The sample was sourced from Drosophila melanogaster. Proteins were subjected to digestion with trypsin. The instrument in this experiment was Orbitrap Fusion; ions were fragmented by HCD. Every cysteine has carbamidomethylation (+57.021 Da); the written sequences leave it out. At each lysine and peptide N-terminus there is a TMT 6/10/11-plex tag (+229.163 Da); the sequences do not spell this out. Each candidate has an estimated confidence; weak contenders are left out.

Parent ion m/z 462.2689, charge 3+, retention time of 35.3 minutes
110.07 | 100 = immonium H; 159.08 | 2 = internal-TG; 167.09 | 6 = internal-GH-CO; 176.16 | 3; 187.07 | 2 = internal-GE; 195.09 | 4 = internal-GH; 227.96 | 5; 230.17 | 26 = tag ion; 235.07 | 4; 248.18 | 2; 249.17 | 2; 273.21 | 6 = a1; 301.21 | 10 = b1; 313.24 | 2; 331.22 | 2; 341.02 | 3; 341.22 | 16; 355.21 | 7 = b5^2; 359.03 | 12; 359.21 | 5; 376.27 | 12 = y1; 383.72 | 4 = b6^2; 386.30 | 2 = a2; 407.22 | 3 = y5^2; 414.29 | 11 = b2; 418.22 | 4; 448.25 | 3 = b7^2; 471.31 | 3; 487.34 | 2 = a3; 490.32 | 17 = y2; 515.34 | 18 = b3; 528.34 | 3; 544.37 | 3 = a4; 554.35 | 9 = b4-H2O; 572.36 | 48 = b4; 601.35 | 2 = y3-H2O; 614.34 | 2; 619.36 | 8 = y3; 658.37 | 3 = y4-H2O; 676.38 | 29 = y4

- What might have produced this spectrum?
  AITGHGENK
Certainty: 99%

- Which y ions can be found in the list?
  y1, y2, y3, y4 and y5.

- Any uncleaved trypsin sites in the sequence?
  It has none.

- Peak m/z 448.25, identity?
  m/z: 448.25 | Ion: b7^2 | Description: the first 7 residues (AITGHGE), charge 2+

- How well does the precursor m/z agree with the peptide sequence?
  From the calculated m/z, 462.2698, an error of -2.0 ppm follows.